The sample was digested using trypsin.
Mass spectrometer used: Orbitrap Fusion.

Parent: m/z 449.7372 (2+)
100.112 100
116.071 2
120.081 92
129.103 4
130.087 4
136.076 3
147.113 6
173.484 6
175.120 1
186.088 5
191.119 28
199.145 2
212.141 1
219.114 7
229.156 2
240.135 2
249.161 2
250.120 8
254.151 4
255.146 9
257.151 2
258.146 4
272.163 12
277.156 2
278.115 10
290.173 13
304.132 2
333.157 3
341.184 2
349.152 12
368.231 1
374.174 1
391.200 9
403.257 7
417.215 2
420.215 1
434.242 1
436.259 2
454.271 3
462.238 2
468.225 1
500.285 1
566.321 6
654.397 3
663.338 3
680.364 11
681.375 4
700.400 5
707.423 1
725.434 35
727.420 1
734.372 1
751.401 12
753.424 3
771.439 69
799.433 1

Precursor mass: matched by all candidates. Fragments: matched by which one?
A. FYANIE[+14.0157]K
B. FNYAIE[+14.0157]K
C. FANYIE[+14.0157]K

The answer is FANYIE[+14.0157]K, option C. Matches among the b and y ions: 4 for A, 4 for B and 8 for C.

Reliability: strong
Peaks accounted for:
147.11	y1
290.17	y2
403.26	y3
566.32	y4
680.36	y5
751.40	y6
219.11	b2
333.16	b3
129.10	y1-H2O
130.09	y1-NH3
272.16	y2-H2O
663.34	y5-NH3
734.37	y6-NH3
191.12	a2
349.15	ANY internal
391.20	NYI internal
420.22	YIE[+14.0157] internal
462.24	ANYI internal
120.08	imm F
136.08	imm Y